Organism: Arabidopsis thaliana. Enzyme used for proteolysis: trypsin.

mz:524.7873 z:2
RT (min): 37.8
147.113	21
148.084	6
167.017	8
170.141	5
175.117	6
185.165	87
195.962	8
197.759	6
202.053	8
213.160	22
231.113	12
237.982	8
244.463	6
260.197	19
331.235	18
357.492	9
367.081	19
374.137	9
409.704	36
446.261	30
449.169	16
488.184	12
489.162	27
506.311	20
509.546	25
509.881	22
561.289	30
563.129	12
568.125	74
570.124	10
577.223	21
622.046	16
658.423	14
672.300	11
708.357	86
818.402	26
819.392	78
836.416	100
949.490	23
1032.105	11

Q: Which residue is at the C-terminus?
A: K = lysine.

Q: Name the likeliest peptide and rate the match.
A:
1. VLQFDDAIK [high]

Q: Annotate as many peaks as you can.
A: y1 147.113, a2 185.165, b2 213.160, y2 260.197, y3 331.235, y7-H2O++ 409.704, y4 446.261, FDDA internal 449.169, y5 561.289, y6 708.357, y7-H2O 818.402, y7-NH3 819.392, y7 836.416